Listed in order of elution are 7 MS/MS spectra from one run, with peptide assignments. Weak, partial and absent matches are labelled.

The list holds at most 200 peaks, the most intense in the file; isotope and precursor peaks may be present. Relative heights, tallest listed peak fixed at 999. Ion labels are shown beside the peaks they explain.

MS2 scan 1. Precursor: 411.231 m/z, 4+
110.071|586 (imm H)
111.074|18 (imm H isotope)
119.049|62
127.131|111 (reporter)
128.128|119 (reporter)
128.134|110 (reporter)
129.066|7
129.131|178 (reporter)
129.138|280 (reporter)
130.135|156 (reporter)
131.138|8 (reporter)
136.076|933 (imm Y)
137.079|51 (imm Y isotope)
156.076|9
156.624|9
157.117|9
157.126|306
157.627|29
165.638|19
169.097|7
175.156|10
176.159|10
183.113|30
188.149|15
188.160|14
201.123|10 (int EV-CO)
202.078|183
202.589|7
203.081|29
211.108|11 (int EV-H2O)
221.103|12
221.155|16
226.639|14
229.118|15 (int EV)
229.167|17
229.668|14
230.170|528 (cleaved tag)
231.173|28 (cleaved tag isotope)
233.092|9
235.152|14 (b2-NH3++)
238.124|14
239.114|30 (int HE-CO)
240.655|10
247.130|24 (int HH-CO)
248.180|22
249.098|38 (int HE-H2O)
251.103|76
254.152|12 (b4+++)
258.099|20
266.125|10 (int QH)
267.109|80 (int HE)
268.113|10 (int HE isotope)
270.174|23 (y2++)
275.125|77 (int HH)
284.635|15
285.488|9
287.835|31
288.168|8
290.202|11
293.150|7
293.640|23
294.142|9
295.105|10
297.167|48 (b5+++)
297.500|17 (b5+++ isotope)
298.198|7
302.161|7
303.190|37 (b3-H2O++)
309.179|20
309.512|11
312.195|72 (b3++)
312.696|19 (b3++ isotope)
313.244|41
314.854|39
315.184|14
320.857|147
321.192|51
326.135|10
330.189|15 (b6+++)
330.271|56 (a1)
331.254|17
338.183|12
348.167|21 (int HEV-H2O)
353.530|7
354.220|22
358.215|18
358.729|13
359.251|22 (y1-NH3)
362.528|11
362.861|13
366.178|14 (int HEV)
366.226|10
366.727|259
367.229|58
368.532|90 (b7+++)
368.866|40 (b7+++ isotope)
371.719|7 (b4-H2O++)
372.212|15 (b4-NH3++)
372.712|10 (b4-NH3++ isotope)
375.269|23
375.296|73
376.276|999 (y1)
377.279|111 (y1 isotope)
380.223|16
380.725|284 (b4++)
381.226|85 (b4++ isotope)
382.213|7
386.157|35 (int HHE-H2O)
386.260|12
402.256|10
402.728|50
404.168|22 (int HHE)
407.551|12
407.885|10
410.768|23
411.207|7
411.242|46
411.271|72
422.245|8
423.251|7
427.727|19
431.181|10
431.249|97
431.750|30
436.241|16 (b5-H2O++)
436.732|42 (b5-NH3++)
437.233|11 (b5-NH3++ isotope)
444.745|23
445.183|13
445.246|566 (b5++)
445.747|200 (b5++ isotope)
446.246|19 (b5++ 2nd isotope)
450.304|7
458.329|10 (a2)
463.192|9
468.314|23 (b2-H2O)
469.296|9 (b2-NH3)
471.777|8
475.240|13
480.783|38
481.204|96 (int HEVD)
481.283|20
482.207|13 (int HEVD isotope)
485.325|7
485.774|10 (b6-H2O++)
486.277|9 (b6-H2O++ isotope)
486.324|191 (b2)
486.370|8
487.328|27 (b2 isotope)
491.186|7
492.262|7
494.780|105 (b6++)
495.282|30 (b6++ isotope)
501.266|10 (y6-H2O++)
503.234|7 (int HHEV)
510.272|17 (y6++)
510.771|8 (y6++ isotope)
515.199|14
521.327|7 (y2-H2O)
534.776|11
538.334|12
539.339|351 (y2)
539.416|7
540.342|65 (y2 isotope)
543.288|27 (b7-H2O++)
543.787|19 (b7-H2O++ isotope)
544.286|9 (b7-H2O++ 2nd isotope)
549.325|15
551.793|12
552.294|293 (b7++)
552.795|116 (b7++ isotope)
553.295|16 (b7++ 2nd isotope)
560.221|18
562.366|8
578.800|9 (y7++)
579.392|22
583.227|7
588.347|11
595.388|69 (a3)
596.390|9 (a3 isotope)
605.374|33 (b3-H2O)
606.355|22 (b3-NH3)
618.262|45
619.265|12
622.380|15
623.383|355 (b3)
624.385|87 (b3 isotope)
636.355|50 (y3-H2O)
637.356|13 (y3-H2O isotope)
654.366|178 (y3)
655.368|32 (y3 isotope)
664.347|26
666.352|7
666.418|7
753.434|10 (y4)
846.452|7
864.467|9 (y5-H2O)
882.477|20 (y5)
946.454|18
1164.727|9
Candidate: (+229.16)-KQHHEVDYK(+229.16)
Reliability: 45%
Other possibilities: K(+229.16)QHHEVDYK(+229.16) [35%]
Precursor neutral mass: 1640.895 Da

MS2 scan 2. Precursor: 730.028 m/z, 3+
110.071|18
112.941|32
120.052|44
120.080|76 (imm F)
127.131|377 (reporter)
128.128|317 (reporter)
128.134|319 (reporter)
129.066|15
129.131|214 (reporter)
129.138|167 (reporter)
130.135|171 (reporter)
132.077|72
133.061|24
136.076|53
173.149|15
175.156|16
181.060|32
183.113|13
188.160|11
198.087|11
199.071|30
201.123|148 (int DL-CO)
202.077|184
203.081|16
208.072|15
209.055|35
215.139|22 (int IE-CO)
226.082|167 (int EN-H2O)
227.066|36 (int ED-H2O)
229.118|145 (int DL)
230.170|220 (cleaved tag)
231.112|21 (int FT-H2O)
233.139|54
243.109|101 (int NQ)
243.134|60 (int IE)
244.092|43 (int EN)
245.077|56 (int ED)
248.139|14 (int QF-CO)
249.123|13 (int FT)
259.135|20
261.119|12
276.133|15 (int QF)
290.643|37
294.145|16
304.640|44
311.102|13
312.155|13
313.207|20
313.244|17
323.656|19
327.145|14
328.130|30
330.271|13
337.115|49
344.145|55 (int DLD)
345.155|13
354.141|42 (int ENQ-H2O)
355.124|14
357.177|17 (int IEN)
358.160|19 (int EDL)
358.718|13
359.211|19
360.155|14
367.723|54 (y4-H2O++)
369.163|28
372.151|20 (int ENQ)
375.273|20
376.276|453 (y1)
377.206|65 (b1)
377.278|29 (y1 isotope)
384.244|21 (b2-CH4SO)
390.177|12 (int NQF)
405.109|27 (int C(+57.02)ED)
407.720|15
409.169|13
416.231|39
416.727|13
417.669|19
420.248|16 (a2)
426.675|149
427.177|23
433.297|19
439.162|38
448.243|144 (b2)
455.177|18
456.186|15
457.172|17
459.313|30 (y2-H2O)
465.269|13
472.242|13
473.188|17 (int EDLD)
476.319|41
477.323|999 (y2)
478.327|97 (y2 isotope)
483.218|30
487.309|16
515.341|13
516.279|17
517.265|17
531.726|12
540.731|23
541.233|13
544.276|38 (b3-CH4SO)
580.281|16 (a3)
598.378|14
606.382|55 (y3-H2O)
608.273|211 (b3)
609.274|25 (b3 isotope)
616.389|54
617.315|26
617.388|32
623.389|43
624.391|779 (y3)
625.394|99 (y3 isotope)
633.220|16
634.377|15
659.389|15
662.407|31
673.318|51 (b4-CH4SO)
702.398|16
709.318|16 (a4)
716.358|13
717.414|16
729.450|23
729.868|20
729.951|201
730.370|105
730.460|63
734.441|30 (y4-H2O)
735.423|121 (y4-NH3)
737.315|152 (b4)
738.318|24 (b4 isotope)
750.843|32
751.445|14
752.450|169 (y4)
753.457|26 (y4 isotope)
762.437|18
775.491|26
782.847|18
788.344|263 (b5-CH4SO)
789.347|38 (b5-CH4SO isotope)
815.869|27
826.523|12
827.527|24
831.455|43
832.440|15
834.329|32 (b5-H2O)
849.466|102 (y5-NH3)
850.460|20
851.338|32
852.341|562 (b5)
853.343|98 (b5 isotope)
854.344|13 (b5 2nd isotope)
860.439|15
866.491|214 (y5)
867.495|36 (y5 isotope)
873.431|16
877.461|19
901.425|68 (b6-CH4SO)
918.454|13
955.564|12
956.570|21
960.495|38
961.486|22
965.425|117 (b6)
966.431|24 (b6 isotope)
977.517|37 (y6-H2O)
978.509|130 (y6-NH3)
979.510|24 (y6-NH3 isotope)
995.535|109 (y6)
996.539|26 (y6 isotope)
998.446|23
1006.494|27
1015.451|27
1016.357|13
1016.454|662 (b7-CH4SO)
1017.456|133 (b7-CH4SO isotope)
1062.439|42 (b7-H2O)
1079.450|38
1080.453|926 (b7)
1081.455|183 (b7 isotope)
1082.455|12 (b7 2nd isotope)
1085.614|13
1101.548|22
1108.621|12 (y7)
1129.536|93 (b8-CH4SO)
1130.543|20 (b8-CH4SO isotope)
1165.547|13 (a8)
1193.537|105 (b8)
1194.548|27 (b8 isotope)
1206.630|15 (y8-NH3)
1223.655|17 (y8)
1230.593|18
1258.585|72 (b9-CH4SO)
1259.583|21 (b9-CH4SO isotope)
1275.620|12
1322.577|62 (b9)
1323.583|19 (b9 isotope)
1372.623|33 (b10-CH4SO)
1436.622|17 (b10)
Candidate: (+229.16)-M(+15.99)AC(+57.02)EDLDIENQFTK(+229.16)
Reliability: 99%
Chemical formula: C87[13C]8H152N20[15N]2O32S2; Precursor neutral mass: 2187.062 Da

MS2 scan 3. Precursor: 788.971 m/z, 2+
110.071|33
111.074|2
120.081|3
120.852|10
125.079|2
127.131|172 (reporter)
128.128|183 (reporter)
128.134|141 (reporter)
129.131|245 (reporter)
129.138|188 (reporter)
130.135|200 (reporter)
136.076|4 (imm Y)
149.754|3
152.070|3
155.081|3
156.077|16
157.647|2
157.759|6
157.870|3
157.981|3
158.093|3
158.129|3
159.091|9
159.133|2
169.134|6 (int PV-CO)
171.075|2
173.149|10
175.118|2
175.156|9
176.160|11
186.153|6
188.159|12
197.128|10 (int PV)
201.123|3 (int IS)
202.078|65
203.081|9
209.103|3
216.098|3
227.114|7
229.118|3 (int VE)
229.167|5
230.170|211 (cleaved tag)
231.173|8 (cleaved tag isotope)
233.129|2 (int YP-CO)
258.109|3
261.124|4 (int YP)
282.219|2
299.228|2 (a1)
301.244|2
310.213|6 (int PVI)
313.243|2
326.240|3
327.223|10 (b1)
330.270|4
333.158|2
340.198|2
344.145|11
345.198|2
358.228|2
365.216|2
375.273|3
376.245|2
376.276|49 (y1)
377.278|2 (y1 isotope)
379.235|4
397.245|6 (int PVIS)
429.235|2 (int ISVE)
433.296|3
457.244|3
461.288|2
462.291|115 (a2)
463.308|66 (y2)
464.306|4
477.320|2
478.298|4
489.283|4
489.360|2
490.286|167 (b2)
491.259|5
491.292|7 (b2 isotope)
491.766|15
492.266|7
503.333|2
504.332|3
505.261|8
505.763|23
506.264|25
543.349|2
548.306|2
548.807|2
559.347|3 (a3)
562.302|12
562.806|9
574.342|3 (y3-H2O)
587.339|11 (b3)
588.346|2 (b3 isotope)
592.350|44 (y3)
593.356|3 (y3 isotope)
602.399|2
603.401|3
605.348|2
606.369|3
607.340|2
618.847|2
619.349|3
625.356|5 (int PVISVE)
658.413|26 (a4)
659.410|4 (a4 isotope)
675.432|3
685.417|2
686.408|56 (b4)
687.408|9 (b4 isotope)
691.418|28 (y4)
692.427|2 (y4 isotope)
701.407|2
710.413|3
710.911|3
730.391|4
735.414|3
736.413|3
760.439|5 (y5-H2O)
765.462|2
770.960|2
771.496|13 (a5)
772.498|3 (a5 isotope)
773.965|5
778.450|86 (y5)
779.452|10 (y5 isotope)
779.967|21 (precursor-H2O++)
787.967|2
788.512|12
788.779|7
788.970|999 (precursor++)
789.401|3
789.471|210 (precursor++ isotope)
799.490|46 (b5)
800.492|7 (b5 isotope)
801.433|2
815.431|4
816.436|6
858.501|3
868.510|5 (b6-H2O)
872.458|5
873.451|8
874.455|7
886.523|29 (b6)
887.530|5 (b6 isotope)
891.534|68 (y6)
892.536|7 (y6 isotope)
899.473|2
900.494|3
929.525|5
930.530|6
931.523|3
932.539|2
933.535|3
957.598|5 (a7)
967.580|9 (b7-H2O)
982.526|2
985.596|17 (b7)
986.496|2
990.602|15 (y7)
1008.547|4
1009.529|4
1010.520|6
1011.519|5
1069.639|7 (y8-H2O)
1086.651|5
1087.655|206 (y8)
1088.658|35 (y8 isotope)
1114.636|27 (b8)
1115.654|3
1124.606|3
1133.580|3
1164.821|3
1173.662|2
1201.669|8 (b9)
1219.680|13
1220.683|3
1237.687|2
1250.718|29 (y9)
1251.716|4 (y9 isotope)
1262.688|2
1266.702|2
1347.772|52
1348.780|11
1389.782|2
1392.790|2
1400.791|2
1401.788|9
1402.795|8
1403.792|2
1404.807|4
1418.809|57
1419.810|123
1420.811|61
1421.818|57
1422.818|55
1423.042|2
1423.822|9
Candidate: (+229.16)-PYPVISVESK(+229.16)
Reliability: 99%
Chemical formula: C68[13C]8H123N13[15N]2O20; Precursor neutral mass: 1575.927 Da

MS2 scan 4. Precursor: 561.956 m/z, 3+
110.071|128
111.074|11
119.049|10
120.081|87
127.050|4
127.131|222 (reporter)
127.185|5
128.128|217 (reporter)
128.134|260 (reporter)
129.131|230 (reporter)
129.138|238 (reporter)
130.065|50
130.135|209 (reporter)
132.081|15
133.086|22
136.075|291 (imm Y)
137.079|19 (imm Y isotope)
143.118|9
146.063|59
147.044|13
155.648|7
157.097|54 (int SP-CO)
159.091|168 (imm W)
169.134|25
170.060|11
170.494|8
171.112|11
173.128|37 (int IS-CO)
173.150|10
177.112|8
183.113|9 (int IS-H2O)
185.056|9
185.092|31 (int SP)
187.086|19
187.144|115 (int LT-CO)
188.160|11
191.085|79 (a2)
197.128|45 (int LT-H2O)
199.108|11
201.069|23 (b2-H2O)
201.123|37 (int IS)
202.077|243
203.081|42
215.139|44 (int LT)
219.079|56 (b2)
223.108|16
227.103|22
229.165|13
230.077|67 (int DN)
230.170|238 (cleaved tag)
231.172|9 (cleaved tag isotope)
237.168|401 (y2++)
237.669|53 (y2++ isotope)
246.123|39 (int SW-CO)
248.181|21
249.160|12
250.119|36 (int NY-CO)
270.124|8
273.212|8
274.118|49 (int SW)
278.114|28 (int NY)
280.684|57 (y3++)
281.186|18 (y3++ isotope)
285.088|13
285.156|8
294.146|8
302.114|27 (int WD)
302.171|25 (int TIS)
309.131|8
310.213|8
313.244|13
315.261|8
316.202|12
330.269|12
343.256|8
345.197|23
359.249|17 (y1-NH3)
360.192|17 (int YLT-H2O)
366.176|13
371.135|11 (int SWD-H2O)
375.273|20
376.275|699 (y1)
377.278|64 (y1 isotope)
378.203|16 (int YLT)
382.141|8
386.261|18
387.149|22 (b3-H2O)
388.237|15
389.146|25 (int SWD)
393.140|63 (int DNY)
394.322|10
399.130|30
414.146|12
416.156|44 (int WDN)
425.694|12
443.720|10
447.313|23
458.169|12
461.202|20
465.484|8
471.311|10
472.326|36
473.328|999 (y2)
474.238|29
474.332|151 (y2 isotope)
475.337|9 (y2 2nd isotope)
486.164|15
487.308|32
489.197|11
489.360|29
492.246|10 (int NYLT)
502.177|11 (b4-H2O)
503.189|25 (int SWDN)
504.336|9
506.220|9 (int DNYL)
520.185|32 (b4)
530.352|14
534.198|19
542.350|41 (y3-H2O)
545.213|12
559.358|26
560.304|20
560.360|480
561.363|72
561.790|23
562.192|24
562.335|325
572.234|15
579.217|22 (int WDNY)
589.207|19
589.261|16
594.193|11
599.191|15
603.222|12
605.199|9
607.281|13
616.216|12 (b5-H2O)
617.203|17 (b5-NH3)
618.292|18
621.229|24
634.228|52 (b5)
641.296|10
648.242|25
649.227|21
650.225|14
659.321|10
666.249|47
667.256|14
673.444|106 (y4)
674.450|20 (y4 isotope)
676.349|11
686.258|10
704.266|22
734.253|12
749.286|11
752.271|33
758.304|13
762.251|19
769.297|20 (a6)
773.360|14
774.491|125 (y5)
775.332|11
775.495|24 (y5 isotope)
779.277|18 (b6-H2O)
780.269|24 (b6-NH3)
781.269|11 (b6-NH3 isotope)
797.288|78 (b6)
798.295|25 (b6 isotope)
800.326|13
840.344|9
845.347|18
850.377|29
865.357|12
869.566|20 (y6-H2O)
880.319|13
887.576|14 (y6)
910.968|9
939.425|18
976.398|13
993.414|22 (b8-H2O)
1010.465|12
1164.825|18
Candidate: MSWDNYLTISPK(+229.16)
Reliability: 99%
Chemical formula: C74[13C]4H119N16[15N]O22S; Precursor neutral mass: 1682.846 Da

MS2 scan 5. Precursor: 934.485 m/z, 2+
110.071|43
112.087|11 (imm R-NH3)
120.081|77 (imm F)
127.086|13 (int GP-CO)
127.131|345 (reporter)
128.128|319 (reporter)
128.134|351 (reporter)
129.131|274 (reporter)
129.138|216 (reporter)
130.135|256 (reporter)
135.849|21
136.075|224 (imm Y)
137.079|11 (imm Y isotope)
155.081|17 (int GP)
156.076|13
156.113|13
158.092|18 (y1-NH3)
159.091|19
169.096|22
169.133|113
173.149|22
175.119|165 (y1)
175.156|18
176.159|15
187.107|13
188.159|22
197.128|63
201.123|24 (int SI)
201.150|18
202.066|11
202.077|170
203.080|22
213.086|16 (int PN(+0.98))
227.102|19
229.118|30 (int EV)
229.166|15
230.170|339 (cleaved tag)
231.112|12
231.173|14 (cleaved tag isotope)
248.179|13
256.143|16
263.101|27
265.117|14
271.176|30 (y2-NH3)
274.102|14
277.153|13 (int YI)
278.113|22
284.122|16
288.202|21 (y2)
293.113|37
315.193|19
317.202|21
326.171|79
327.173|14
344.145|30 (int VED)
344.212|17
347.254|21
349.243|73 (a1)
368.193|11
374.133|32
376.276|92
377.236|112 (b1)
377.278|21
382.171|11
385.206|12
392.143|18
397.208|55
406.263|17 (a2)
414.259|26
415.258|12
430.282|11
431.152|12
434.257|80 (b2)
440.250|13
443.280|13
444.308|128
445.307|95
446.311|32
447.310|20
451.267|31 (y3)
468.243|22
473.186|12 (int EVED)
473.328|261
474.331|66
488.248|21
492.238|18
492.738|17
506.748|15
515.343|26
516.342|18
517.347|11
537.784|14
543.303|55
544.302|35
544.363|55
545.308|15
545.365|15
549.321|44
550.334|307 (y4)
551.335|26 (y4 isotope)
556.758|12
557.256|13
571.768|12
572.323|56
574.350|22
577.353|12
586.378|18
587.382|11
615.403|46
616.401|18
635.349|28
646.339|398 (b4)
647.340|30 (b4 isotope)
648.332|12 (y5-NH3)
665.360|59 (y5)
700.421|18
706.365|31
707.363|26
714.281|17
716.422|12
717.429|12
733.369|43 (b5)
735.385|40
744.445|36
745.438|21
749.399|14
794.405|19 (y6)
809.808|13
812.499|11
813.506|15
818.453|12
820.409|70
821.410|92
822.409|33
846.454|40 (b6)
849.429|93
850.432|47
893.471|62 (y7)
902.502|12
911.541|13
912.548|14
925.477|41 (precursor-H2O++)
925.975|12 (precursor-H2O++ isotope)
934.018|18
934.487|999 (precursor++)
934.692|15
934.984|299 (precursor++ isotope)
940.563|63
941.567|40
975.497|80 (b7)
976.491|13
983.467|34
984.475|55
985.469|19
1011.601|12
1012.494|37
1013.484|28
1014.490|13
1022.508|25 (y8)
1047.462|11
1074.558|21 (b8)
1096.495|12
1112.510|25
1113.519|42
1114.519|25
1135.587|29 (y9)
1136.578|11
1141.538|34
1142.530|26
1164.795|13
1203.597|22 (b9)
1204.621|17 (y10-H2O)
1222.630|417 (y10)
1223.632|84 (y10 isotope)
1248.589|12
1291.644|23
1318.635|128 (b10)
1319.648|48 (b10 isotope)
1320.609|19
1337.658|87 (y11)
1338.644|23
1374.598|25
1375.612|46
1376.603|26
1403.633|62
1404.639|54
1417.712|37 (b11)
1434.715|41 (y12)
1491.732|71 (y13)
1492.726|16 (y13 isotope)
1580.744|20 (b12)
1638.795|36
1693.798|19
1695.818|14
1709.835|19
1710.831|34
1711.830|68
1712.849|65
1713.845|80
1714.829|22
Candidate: (+229.16)-FGPN(+0.98)SIEVEDVYIR
Reliability: 70%
Other possibilities: (+229.16)-FGPN(+0.98)SIEVEDVYLR [30%]
Precursor neutral mass: 1866.955 Da

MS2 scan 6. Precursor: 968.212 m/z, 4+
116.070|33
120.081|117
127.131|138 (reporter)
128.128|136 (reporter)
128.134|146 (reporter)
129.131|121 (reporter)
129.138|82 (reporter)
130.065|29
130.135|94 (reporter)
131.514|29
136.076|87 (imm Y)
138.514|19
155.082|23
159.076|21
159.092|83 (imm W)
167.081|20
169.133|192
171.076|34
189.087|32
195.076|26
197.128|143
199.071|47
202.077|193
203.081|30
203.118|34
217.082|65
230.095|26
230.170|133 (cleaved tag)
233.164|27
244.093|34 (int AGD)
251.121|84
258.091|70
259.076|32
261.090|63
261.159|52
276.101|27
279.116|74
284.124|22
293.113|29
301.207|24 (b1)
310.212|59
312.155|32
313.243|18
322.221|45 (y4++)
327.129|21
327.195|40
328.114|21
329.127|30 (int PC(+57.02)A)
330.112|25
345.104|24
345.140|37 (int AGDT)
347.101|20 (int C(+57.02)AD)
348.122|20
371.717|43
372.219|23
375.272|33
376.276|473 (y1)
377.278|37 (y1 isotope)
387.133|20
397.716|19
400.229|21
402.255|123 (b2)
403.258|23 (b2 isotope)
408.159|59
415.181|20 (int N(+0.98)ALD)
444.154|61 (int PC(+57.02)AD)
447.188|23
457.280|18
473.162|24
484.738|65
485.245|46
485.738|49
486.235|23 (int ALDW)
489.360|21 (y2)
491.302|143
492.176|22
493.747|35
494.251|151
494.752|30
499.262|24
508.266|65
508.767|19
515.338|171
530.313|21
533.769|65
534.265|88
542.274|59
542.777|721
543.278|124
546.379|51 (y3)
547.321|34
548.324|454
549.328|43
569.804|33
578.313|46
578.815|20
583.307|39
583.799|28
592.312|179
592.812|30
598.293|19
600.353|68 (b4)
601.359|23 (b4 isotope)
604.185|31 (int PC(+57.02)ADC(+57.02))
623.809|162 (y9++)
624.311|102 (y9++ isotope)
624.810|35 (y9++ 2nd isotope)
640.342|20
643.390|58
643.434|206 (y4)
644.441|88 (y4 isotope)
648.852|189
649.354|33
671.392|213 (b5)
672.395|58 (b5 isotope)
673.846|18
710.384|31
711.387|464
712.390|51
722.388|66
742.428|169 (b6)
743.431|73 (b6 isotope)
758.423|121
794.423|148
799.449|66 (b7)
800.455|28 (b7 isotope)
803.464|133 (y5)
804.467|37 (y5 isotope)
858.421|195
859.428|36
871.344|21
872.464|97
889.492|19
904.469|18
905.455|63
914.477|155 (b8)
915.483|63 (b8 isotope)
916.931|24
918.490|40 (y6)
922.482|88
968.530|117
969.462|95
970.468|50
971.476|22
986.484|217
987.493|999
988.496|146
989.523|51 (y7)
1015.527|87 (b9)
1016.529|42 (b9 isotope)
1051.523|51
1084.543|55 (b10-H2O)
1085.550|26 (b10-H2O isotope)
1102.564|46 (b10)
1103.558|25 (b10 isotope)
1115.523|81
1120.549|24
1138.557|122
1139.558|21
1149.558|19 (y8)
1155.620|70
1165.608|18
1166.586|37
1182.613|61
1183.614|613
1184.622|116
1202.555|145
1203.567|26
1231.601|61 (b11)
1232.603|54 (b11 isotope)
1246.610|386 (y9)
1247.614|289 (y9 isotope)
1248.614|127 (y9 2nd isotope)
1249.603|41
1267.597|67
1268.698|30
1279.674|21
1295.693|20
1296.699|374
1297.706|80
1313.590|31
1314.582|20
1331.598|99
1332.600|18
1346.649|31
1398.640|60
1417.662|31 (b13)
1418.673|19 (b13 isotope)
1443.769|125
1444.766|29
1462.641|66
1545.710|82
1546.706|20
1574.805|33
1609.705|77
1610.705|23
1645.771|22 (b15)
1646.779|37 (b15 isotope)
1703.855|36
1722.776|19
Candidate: (+229.16)-ATPTAAGDTSEN(+0.98)ALDWAGTYEATVPC(+57.02)ADC(+57.02)PGIK(+229.16)
Reliability: 90%
Chemical formula: C160[13C]8H259N39[15N]2O59S2; Precursor neutral mass: 3868.819 Da

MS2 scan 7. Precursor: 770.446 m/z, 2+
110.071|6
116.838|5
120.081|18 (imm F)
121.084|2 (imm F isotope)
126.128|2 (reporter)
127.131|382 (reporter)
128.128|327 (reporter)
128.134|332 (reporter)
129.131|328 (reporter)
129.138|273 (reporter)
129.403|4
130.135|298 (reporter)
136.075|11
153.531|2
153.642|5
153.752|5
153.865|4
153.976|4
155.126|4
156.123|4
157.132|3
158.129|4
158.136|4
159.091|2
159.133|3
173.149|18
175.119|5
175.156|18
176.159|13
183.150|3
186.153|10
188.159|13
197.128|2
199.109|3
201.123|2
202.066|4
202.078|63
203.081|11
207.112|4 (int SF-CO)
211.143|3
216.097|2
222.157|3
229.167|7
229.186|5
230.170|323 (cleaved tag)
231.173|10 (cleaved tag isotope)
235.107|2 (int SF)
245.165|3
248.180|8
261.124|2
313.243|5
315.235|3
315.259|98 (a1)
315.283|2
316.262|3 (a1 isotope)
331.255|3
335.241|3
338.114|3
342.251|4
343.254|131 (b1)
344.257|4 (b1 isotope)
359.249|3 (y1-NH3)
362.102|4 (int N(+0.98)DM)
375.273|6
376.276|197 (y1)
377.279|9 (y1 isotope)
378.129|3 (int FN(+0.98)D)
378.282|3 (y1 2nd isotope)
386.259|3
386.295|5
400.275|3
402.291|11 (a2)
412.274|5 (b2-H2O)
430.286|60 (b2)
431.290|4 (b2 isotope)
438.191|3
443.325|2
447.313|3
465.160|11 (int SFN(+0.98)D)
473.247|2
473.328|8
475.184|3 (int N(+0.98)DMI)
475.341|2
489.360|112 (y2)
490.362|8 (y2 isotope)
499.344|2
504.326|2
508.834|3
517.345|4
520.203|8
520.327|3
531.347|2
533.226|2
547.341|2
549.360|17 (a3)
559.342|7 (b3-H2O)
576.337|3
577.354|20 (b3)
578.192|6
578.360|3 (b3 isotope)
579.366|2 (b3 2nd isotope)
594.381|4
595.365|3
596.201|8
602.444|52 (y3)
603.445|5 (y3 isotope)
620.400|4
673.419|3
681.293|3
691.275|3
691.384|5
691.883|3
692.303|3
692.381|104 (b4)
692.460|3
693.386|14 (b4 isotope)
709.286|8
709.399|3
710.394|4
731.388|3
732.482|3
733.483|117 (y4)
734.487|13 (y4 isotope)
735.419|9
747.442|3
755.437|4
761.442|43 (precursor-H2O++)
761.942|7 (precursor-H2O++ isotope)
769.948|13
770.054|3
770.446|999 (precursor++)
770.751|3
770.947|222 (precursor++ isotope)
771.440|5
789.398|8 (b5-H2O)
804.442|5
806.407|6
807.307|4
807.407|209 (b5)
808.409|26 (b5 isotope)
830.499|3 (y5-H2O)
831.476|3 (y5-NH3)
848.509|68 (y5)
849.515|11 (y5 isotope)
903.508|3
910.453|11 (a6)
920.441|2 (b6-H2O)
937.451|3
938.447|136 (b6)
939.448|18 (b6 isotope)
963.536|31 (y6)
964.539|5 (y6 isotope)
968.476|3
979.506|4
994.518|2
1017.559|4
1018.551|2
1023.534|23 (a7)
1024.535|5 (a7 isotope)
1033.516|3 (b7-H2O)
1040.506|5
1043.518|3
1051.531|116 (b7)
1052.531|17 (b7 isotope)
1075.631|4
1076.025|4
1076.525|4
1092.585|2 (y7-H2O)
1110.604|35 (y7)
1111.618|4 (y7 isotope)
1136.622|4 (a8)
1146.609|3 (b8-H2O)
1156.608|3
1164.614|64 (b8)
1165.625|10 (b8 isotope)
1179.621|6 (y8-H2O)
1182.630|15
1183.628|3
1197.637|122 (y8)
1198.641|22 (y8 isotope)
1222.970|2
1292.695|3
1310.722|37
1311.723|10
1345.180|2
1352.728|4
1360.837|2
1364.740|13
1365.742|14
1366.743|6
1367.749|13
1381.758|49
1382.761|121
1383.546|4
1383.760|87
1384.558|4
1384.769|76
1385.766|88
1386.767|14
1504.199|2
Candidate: (+229.16)-ISFN(+0.98)DMIIK(+229.16)
Reliability: 99%
Chemical formula: C65[13C]8H120N12[15N]2O19S; Precursor neutral mass: 1538.877 Da

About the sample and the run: The sample is from Chryseobacterium sp. P567. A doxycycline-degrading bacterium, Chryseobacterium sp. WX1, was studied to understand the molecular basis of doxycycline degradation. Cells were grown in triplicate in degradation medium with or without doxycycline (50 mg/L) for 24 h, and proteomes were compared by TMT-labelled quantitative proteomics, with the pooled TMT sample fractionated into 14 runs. Cells lysed in 8 M urea/1% SDS with sonication, BCA quantified, reduced, alkylated, digested; peptides TMT-labelled, pooled, fractionated by high-pH C18 UPLC; fractions analysed on Orbitrap Exploris 480. Experimental condition: strain: WX1; material: cells; time: 24 h; medium: doxycycline degradation medium. The digest was prepared with trypsin. Which instrument and fragmentation? Orbitrap Exploris 480 and HCD.